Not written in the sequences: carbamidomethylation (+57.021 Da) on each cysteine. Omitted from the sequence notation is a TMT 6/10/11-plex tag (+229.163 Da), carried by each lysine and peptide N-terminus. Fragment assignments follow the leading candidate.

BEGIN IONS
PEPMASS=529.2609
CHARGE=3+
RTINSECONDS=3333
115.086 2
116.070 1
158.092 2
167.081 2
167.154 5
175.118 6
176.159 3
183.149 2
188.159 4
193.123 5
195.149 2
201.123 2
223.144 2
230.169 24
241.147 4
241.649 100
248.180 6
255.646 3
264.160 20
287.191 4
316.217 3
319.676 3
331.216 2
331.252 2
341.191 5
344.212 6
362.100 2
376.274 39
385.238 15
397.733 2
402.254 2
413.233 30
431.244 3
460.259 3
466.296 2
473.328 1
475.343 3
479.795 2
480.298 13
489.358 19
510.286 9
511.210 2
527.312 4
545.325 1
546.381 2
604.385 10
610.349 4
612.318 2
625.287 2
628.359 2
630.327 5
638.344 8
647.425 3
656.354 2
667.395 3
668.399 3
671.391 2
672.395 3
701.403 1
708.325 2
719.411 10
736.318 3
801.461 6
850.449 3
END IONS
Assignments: 376.274 y1 +K; 489.358 y2 +I; 604.385 y3 +D; 719.411 y4 +D; 850.449 y5 +M; 287.191 b1 +G; 344.212 b2 +G; 511.210 b3 +S(ph); 736.318 b5 +PQ; 701.403 y4-H2O; 413.233 b3-H3PO4; 510.286 b4-H3PO4; 638.344 b5-H3PO4; 316.217 a2; 708.325 a5; 362.100 internal MDD; 230.169 intact tag
Suggested sequence: GGS(ph)PQMDDIK (confidence 99%)
PTMs: phosphorylation on S3 | Chemical formula: C58[13C]8H111N14[15N]2O24PS | Precursor error: -1.0 ppm | Organism: Homo sapiens

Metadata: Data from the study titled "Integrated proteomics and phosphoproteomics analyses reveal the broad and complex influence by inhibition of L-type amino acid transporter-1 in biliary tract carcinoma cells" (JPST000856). The sample originates from Homo sapiens. Sample details: strain: KKU-100; material: biliary tract cancer cells; extract: IMAC phosphopeptide enrichment. Enzymatic digestion was performed using trypsin. Instrument = Q Exactive.